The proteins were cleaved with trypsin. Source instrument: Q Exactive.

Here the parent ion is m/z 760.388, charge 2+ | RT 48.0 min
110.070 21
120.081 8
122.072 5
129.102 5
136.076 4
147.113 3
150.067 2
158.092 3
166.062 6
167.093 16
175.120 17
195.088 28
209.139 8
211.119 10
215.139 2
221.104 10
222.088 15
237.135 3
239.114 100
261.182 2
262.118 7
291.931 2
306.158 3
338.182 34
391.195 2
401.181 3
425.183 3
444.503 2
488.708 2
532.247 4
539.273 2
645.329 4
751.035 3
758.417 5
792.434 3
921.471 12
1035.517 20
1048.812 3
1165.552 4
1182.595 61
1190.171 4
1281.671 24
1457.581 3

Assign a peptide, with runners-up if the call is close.
- THVFNYLLNNER (0.99)

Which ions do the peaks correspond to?
mz,ion
110.070,imm. H
120.081,imm. F
136.076,imm. Y
158.092,y1-NH3
175.120,y1
209.139,internal HV-CO
211.119,a2
221.104,b2-H2O
237.135,internal HV
239.114,b2
262.118,internal FN
338.182,b3
391.195,internal NYL
401.181,y3-NH3
425.183,internal FNY
532.247,y4
645.329,y5
758.417,y6
921.471,y7
1035.517,y8
1165.552,y9-NH3
1182.595,y9
1281.671,y10

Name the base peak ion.
m/z 239.114 is b2: the first 2 residues (TH), charge 1+.

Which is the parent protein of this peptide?
peptidylprolyl isomerase (FUT82_09410, A0AAE6ITX9, Treponema phagedenis), residues 335 to 346; the same sequence is also encoded elsewhere (other genes: 1).

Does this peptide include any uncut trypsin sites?
No missed sites.